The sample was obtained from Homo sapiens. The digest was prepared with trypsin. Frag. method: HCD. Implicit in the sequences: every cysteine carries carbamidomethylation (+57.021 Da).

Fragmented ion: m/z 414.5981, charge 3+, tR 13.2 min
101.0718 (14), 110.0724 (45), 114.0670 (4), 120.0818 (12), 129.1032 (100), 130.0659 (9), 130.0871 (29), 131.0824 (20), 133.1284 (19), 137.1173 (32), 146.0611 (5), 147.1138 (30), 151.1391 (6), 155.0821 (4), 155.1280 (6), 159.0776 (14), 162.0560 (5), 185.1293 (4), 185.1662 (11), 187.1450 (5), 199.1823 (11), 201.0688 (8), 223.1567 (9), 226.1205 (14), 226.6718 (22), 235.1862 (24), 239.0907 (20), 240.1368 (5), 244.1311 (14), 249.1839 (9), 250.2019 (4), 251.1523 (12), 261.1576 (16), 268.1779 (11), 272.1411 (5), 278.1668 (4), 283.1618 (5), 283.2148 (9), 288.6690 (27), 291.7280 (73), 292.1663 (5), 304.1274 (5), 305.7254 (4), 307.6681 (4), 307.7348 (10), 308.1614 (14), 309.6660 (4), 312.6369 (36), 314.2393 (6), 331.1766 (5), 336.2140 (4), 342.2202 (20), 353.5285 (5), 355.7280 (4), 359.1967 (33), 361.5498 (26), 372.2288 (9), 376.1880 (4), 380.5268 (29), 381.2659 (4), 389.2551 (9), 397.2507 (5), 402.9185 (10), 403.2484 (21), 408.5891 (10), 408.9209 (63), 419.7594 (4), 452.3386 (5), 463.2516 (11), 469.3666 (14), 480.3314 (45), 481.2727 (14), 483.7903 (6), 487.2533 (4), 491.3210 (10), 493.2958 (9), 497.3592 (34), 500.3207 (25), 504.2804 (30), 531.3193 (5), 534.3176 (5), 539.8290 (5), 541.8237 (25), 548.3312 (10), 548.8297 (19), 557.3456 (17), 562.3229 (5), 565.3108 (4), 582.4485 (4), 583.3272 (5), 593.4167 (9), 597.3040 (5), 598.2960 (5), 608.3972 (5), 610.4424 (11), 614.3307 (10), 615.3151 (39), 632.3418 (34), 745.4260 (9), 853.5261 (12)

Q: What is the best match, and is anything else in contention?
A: KRLVIQDKNK
Confidence: 0.99

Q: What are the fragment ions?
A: 129.1032 (y(1)-H2O); 408.9209 (prec-NH3 3+); 480.3314 (b(4)-NH3); 615.3151 (y(5)-NH3); 632.3418 (y(5)); 497.3592 (b(4)); 147.1138 (y(1)); 504.2804 (y(4)); 130.0871 (y(1)-NH3); 131.0824 (y(2) 2+); 548.8297 (y(9)-NH3 2+); 557.3456 (y(9) 2+); 261.1576 (y(2)); 469.3666 (a(4)); 308.1614 (y(5)-NH3 2+); 244.1311 (y(2)-NH3); 101.0718 (imm(Q)); 853.5261 (b(7)); 268.1779 (b(2)-NH3); 610.4424 (b(5)); 491.3210 (b(8) 2+); 614.3307 (y(5)-H2O); 408.5891 (prec-H2O 3+); 548.3312 (b(9) 2+); 745.4260 (y(6)); 372.2288 (y(3)-NH3); 249.1839 (b(4) 2+); 389.2551 (y(3)); 593.4167 (b(5)-NH3); 539.8290 (b(9)-NH3 2+); 487.2533 (y(4)-NH3); 381.2659 (b(3)-NH3); 582.4485 (a(5)); 305.7254 (b(5) 2+); 307.6681 (y(5)-H2O 2+)

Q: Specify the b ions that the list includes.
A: b4, b5, b7, b8 and b9.

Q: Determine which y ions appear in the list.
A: y1, y2, y3, y4, y5, y6 and y9.

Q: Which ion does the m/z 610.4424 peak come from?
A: The ion observed at m/z 610.4424 is b(5). It represents the first 5 residues (KRLVI), charge 1+.